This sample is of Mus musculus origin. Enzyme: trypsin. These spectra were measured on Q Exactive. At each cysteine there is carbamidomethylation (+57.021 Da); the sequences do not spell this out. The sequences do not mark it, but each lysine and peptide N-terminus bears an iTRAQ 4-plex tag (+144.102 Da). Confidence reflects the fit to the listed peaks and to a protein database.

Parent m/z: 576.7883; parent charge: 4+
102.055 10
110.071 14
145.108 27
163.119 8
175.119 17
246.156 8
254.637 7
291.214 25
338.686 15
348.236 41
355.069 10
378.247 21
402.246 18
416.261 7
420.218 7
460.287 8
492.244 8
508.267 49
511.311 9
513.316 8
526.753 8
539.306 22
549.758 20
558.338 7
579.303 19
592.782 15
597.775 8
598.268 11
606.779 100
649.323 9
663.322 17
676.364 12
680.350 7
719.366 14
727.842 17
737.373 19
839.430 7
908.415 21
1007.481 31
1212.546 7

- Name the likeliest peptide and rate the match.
  TGVHHYSGN(+0.98)NIELGTACGK (prob. 90%); alternatively TGVHHYSGNN(+0.98)IELGTACGK (prob. 10%)
Localization is not certain.

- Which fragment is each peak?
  [(291.214, "y1"), (348.236, "y2"), (508.267, "y3"), (254.637, "y3 2+"), (579.303, "y4"), (680.350, "y5"), (737.373, "y6"), (246.156, "b1"), (402.246, "b3"), (539.306, "b4"), (676.364, "b5"), (338.686, "b5 2+"), (839.430, "b6"), (420.218, "b6 2+"), (492.244, "b8 2+"), (549.758, "b9 2+"), (1212.546, "b10"), (606.779, "b10 2+"), (663.322, "b11 2+"), (727.842, "b12 2+"), (719.366, "y6-H2O"), (597.775, "b10-H2O 2+"), (598.268, "b10-NH3 2+"), (511.311, "a4"), (102.055, "Imm-E"), (110.071, "Imm-H"), (145.108, "intact tag")]

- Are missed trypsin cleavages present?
  No missed cleavages.

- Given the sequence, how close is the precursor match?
  The error is +1.4 ppm, given a calculated m/z of 576.7875.

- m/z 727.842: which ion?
  Peak at m/z 727.842, assigned b12 2+: the first 12 residues (TGVHHYSGNNIE), charge 2+.

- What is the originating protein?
  Large ribosomal subunit protein eL30 (Rpl30, P62889), residues 69 to 87.